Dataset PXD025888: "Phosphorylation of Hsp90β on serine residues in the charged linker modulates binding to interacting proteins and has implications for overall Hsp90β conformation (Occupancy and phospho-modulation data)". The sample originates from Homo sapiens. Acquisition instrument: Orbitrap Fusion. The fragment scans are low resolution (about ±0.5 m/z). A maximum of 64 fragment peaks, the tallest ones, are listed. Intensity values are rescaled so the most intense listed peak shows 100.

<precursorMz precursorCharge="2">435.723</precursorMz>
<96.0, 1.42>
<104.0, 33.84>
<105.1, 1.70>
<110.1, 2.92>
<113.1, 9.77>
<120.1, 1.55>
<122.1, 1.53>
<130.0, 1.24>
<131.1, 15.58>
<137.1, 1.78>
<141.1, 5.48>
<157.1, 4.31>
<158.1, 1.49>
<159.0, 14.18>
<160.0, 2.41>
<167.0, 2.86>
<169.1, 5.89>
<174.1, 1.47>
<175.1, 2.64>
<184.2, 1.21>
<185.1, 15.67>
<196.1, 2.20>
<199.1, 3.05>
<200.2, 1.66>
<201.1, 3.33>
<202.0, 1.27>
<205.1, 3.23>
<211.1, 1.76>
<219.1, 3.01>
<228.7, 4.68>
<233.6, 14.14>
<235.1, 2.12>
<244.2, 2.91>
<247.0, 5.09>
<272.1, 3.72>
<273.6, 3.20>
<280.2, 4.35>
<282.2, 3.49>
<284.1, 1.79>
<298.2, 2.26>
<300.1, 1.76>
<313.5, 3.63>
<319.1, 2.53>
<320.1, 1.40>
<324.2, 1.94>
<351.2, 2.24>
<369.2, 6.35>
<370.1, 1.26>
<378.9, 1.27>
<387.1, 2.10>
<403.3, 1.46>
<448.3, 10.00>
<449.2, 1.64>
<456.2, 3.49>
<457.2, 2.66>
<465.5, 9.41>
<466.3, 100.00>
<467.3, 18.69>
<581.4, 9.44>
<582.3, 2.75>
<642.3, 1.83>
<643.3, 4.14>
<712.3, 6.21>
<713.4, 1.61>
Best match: GTMDPALR(+10)
P(correct): 99%
Modified residues: a heavy SILAC label on R8 | Chemical formula: C29[13C]6H61N7[15N]4O12S | From protein: Importin-7 (IPO7, O95373) | Position in protein: 12-19 | Species: Homo sapiens | Order not fixed by the main ion series: G1-T2
Fragment annotation:
<96.0, 1.42> <?>
<104.0, 33.84> <immonium M>
<105.1, 1.70> <?>
<110.1, 2.92> <?>
<113.1, 9.77> <?>
<120.1, 1.55> <?>
<122.1, 1.53> <?>
<130.0, 1.24> <?>
<131.1, 15.58> <a2>
<137.1, 1.78> <?>
<141.1, 5.48> <b2-H2O>
<157.1, 4.31> <?>
<158.1, 1.49> <?>
<159.0, 14.18> <b2>
<160.0, 2.41> <?>
<167.0, 2.86> <y1-H2O>
<169.1, 5.89> <?>
<174.1, 1.47> <?>
<175.1, 2.64> <?>
<184.2, 1.21> <?>
<185.1, 15.67> <y1>
<196.1, 2.20> <?>
<199.1, 3.05> <?>
<200.2, 1.66> <?>
<201.1, 3.33> <?>
<202.0, 1.27> <?>
<205.1, 3.23> <?>
<211.1, 1.76> <?>
<219.1, 3.01> <?>
<228.7, 4.68> <?>
<233.6, 14.14> <y4++>
<235.1, 2.12> <?>
<244.2, 2.91> <?>
<247.0, 5.09> <?>
<272.1, 3.72> <b3-H2O>
<273.6, 3.20> <?>
<280.2, 4.35> <y2-H2O>
<282.2, 3.49> <?>
<284.1, 1.79> <?>
<298.2, 2.26> <y2>
<300.1, 1.76> <?>
<313.5, 3.63> <?>
<319.1, 2.53> <?>
<320.1, 1.40> <?>
<324.2, 1.94> <?>
<351.2, 2.24> <y3-H2O>
<369.2, 6.35> <y3>
<370.1, 1.26> <y3 13C>
<378.9, 1.27> <?>
<387.1, 2.10> <b4-H2O>
<403.3, 1.46> <?>
<448.3, 10.00> <y4-H2O>
<449.2, 1.64> <?>
<456.2, 3.49> <?>
<457.2, 2.66> <?>
<465.5, 9.41> <?>
<466.3, 100.00> <y4>
<467.3, 18.69> <y4 13C>
<581.4, 9.44> <y5>
<582.3, 2.75> <y5 13C>
<642.3, 1.83> <?>
<643.3, 4.14> <?>
<712.3, 6.21> <y6>
<713.4, 1.61> <y6 13C>